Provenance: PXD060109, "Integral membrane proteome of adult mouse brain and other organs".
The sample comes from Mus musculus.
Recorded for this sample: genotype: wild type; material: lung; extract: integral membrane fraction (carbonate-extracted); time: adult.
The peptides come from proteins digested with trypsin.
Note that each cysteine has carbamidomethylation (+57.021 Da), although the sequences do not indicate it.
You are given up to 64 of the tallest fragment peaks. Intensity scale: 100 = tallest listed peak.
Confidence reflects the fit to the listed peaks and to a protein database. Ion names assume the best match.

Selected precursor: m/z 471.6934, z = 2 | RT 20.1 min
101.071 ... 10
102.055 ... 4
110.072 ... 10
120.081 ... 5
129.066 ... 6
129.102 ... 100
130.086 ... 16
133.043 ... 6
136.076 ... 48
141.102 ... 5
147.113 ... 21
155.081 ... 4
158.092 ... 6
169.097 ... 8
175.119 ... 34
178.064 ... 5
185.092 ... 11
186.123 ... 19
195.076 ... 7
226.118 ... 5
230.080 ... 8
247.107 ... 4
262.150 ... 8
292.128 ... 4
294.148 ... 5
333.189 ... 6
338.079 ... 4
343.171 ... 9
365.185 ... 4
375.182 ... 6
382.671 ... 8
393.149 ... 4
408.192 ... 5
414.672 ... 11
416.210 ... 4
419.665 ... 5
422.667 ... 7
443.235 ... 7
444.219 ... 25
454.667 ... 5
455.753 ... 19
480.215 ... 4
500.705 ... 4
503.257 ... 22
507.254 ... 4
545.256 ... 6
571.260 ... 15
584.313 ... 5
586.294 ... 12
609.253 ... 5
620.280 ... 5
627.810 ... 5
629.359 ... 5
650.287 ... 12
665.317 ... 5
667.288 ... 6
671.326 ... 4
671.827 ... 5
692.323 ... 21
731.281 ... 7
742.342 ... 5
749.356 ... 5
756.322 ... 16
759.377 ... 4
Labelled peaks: {"y1-H2O": 129.102, "immonium Y": 136.076, "y1": 147.113, "y1-NH3": 130.086, "y4": 571.260, "y6(2+)": 414.672, "y6-CH4SO(2+)": 382.671, "y5": 731.281, "b2-NH3": 195.076, "immonium C(cam)": 133.043, "y5-CH4SO": 667.288, "y3": 408.192, "y2": 294.148, "y4-CH4SO": 507.254}
Possible sequences: {"NPCYNM[Oxidation]K": 0.99}
Mods: oxidation on M6 | Elemental formula: C38H59N11O13S2 | Backbone bonds with an ion: 6 of 6 | Protein match: Integrin beta-3 (Itgb3, O54890) | Location: 200-206 | Species: Mus musculus | Observed mass: 941.372 Da | Residues the ladder does not order: none